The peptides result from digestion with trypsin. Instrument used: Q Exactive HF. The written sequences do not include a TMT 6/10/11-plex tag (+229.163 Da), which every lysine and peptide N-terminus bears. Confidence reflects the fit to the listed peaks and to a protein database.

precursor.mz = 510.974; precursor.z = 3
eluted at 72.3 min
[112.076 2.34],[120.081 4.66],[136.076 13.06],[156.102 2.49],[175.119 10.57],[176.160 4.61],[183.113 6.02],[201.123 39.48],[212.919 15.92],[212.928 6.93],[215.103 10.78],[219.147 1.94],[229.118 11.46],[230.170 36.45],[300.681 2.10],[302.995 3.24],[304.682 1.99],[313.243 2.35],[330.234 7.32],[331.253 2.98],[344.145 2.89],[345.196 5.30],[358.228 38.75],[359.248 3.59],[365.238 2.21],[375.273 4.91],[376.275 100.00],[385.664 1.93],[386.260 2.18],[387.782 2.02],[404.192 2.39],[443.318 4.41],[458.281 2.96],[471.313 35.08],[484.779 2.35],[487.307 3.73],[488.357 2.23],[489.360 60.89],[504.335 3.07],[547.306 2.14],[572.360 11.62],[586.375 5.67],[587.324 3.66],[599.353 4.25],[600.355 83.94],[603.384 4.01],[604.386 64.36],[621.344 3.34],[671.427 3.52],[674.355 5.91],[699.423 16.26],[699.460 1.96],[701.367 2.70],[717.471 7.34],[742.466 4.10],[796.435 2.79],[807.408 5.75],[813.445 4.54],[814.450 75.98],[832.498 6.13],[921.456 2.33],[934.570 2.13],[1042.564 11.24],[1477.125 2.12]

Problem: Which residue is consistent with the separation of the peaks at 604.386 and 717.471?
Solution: It works out to 113.085, which fits leucine or isoleucine (L/I) (residue mass 113.084).

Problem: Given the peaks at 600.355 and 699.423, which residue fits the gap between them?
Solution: Measured gap 99.068 versus residue mass 99.068: a match to valine (V).

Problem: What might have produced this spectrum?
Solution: QLEVDIDIK
Confidence: 99%

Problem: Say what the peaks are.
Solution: 376.275: y(1), 600.355: b(3), 814.450: b(5), 604.386: y(3), 489.360: y(2), 201.123: int(EV-CO), 358.228: b(1), 230.170: intact tag, 471.313: b(2), 699.423: b(4), 572.360: a(3), 229.118: int(EV), 1042.564: b(7), 215.103: int(VD), 717.471: y(4), 330.234: a(1), 832.498: y(5), 586.375: y(3)-H2O, 443.318: a(2), 671.427: a(4), 344.145: int(EVD), 796.435: b(5)-H2O, 699.460: y(4)-H2O

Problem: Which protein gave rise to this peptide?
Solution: Fibrinogen alpha chain (FGA, A0A3Q2HTG2), residues 165 to 173.